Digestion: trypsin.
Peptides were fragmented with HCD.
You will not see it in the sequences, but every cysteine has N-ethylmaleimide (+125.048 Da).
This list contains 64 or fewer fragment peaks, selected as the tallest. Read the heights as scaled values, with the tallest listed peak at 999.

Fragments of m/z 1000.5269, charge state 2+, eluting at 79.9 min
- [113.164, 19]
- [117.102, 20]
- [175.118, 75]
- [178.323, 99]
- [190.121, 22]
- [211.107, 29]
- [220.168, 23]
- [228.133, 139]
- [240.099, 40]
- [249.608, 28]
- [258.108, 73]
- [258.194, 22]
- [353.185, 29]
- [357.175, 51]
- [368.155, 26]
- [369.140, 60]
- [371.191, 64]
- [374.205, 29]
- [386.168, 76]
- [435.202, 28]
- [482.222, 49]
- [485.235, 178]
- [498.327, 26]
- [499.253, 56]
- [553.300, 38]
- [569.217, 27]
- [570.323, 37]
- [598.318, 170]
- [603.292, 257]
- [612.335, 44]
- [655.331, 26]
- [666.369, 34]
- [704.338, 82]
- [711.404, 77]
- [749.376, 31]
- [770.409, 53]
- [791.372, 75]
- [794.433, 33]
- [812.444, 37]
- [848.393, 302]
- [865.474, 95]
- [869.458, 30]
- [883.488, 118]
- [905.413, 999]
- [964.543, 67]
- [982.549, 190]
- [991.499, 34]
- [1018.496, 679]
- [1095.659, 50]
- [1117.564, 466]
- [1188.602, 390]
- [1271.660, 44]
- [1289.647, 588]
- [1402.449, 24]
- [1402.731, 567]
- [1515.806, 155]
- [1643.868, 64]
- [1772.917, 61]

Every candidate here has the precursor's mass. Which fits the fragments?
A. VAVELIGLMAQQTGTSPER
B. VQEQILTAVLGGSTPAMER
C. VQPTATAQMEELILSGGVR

B, that is, VQEQILTAVLGGSTPAMER. Compare the matched b and y ions: 2 for A, 23 for B and 5 for C.

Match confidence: 99%
Fragment ions:
y1: 175.118
b2-NH3: 211.107
b2: 228.133
int QE-H2O: 240.099
int QE: 258.108
b3: 357.175
int QEQ-H2O: 368.155
int EQI: 371.191
int QEQ: 386.168
y3: 435.202
b4: 485.235
int QEQI: 499.253
a5: 570.323
b5: 598.318
y5: 603.292
y6: 704.338
b6: 711.404
y7: 791.372
b7-H2O: 794.433
b7: 812.444
y8: 848.393
b8-H2O: 865.474
b8: 883.488
y9: 905.413
b9-H2O: 964.543
b9: 982.549
y10: 1018.496
y11: 1117.564
y12: 1188.602
y13: 1289.647
y14: 1402.731
y15: 1515.806
y16: 1643.868
y17: 1772.917